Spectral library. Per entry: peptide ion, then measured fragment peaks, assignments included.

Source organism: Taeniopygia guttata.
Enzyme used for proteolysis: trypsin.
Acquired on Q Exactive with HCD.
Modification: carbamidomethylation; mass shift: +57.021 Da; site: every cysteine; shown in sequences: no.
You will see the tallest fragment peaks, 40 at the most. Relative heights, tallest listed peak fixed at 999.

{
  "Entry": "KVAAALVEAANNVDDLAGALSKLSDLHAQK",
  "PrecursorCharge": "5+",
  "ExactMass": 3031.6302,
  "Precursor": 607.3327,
  "data": {"212.067": 104, "214.117": [153, "internal NV"], "216.134": [146, "internal SK"], "227.175": 137, "229.093": [235, "internal NN"], "229.119": [186, "internal VE"], "231.062": [107, "internal DD"], "283.105": 89, "299.209": [77, "b3"], "300.129": [77, "internal ANN"], "313.187": [104, "internal VAAA"], "327.205": [99, "internal AAAL"], "330.130": [79, "internal VDD"], "337.151": 82, "344.144": [135, "internal DDL"], "346.208": [192, "y3"], "347.171": 95, "348.172": 159, "408.268": 93, "426.271": 102, "441.281": [248, "b5"], "483.269": [127, "y4"], "526.372": [121, "a6"], "554.366": [999, "b6"], "589.368": 80, "596.346": [217, "y5"], "625.437": [84, "a7"], "653.434": [432, "b7"], "684.386": [207, "y13²⁺"], "719.904": [211, "y14²⁺"], "782.477": [406, "b8"], "798.410": [328, "y7"], "833.958": [75, "y16²⁺"], "853.514": [267, "b9"], "891.473": [266, "y17²⁺"], "911.497": [306, "y8"], "924.550": [94, "b10"], "963.524": 79, "1039.592": [140, "y9"], "1126.639": 133}
}
Conf.: very strong

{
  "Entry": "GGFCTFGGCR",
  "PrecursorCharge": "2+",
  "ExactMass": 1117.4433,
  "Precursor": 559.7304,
  "data": {"84.045": 76, "84.081": 327, "86.097": 565, "87.056": [53, "a2"], "101.071": 60, "102.055": 64, "104.053": 95, "110.072": 102, "120.081": [999, "immonium F"], "129.102": 331, "130.087": 94, "133.043": [203, "immonium C(cam)"], "136.076": 117, "147.113": 185, "165.102": 80, "171.076": 63, "175.119": [119, "y1"], "183.113": 86, "185.165": 65, "199.180": 141, "201.123": 92, "203.118": 155, "226.118": 70, "231.113": 52, "248.161": 90, "251.122": 75, "262.118": [96, "b3"], "267.116": 232, "279.145": 56, "295.111": 97, "302.149": 58, "366.148": 67, "449.193": [269, "y4"], "473.272": 139, "488.272": 133, "596.261": [299, "y5"], "697.308": [325, "y6"], "748.318": 61, "857.339": [206, "y7"], "891.472": 132}
}
Conf.: very strong

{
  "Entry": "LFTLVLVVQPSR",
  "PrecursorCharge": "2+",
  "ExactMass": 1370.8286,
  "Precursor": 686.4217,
  "data": {"101.071": [93, "immonium Q"], "110.072": 128, "117.102": 102, "120.081": [977, "immonium F"], "126.055": 97, "128.107": 101, "129.102": 170, "136.076": 130, "147.113": 132, "159.092": 110, "175.119": [168, "y1"], "185.165": [113, "internal LV-CO"], "187.144": [174, "internal TL-CO"], "199.180": 158, "204.134": 112, "213.160": [183, "internal LV"], "215.139": [230, "internal TL"], "227.176": 161, "228.134": [119, "internal VQ"], "229.099": 202, "233.165": [403, "a2"], "257.095": 210, "261.159": [359, "b2"], "307.143": 108, "314.207": [152, "internal TLV"], "342.178": [117, "y3-NH3"], "344.196": [458, "b3-H2O"], "359.204": [278, "y3"], "362.207": [350, "b3"], "404.163": 172, "427.289": [93, "internal TLVL"], "457.282": [162, "b4-H2O"], "475.202": 106, "487.262": [176, "y4"], "586.331": [490, "y5"], "662.330": 95, "798.483": [999, "y7"], "897.558": [540, "y8"], "1010.635": [185, "y9"], "1111.687": [274, "y10"]}
}
Conf.: very strong

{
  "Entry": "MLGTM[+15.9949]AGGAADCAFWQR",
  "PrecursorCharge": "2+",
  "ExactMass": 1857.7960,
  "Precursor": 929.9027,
  "data": {"128.082": 128, "129.102": 290, "130.086": 206, "136.075": 210, "147.113": 380, "157.133": 80, "159.077": [73, "internal GT"], "167.118": 79, "175.119": [614, "y1"], "181.096": 235, "185.128": 87, "185.164": 164, "195.112": 136, "199.179": 128, "201.123": 132, "214.118": 81, "216.096": 151, "217.137": [494, "a2"], "219.080": [135, "internal M[+15.9949]A"], "228.134": 152, "245.131": [222, "b2"], "302.152": [150, "b3"], "303.176": [228, "y2"], "306.111": [79, "internal GTM[+15.9949]"], "489.256": [322, "y3"], "636.327": [142, "y4"], "662.318": 85, "663.330": 85, "867.401": [326, "y6"], "868.393": 135, "982.416": [304, "y7"], "1053.459": [494, "y8"], "1124.483": [228, "y9"], "1125.514": 82, "1126.907": 75, "1181.514": [374, "y10"], "1238.537": [999, "y11"], "1309.574": [660, "y12"], "1392.604": [125, "y13-CH4SO"], "1456.586": [75, "y13"]}
}
Conf.: very strong